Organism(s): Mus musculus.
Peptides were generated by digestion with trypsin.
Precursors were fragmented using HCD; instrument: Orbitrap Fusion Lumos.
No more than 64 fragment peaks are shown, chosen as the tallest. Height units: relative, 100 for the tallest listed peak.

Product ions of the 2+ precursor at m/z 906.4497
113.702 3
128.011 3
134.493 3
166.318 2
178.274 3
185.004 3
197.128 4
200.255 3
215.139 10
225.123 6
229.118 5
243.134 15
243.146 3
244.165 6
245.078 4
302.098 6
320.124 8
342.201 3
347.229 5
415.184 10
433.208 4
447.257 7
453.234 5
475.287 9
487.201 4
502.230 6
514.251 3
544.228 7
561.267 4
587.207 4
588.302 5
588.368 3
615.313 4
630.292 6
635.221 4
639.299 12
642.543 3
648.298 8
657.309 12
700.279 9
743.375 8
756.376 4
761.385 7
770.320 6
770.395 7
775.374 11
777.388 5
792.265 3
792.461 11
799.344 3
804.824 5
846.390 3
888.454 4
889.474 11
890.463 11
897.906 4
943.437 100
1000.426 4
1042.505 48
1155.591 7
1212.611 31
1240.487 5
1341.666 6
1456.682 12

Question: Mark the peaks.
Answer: y(2)+ = 244.165, y(6)+ = 588.302, y(8)+ = 846.390, y(9)+ = 943.437, y(10)+ = 1042.505, y(11)+ = 1155.591, y(12)+ = 1212.611, y(13)+ = 1341.666, y(14)+ = 1456.682, b(2)+ = 243.134, b(6)+ = 657.309, b(7)+ = 770.395, y(5)-NH3+ = 514.251, y(8)-NH3++ = 415.184, b(2)-H2O+ = 225.123, b(4)-H2O+ = 453.234, b(6)-H2O+ = 639.299, a(2)+ = 215.139, int(VP) = 197.128, int(ID) = 229.118, int(DE) = 245.078, int(DEG) = 302.098, int(LID) = 342.201

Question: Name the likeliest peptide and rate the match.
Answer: {"ELIDEGIVPEEGGTEPK": 0.99}

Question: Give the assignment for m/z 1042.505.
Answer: The signal at m/z 1042.505 is annotated y(10)+: the last 10 residues (VPEEGGTEPK), charge 1+.

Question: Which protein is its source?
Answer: Zinc finger C3HC-type protein 1 (Zc3hc1, Q80YV2), residues 34 to 50.

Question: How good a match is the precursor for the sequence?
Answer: The mass error is +0.7 ppm, as the calculated m/z is 906.4491.